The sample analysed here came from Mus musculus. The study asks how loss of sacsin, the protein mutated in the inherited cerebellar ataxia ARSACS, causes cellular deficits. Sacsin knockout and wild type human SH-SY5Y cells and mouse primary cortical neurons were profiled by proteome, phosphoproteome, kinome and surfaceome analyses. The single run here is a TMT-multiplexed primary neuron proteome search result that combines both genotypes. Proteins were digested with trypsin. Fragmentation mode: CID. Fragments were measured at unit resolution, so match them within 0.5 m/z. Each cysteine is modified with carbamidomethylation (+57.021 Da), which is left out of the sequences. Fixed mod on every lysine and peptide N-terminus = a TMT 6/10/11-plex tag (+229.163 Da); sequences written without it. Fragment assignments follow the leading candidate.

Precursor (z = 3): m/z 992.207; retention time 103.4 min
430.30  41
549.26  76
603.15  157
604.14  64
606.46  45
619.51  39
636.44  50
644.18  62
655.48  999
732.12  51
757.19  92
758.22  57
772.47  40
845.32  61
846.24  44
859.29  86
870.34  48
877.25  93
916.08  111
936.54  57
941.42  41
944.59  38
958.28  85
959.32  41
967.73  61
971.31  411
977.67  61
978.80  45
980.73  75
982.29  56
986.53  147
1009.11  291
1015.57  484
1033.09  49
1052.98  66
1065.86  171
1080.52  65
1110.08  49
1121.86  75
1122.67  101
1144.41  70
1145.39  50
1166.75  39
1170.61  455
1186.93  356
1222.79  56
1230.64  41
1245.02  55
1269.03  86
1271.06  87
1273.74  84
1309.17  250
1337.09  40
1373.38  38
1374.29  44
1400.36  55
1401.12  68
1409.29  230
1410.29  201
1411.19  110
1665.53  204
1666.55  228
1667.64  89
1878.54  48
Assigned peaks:
ion	m/z
y5	603.15
y6	732.12
y7	845.32
y8	958.28
y10	1144.41
y15	1665.53
y19²⁺	1052.98
y22²⁺	1222.79
y24²⁺	1309.17
b4	644.18
b5	757.19
b6	870.34
b7	941.42
b8²⁺	549.26
b10²⁺	655.48
b12²⁺	772.47
b14²⁺	859.29
b15²⁺	916.08
b16²⁺	944.59
b17²⁺	1009.11
b18²⁺	1065.86
b19²⁺	1121.86
b20²⁺	1186.93
b8-NH3	1080.52
b22-NH3²⁺ or b22-H2O²⁺	1271.06
y5 iso1	604.14
b5 iso1	758.22
y8 iso1	959.32
y10 iso1	1145.39
y15 iso1	1666.55
Candidate: EATLILARPDAYSSLGELLESVNQR
Reliability: 0.99
Modifications: only the fixed ones
Chemical formula: C127[13C]4H217N34[15N]O43
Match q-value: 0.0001
Taxon: Mus musculus
Neutral mass: 2973.599 Da